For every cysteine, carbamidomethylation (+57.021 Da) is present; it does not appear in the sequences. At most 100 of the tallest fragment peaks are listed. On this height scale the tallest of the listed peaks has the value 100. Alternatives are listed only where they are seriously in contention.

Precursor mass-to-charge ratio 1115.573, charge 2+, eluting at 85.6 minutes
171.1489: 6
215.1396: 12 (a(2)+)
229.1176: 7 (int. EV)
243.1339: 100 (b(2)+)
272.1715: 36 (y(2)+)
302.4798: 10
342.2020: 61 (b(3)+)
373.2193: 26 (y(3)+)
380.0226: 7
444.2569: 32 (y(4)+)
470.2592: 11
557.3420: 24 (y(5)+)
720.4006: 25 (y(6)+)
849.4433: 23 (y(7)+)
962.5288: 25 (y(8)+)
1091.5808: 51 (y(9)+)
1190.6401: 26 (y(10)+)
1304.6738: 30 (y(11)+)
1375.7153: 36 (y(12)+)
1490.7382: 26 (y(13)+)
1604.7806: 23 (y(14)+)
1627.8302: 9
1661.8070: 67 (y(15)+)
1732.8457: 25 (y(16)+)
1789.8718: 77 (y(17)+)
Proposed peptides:
- LEVVGAGNDANVELEYLATPR [0.99]
Modified residues: none; Backbone bonds with an ion: 18 of 20; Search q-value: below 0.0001; Observed mass: 2229.131 Da

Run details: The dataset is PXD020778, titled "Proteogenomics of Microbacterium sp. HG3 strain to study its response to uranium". In terms of species, the sample is from Microbacterium sp. Sample details: strain: HG3. Cleavage enzyme: trypsin. Acquisition was done on Q Exactive HF.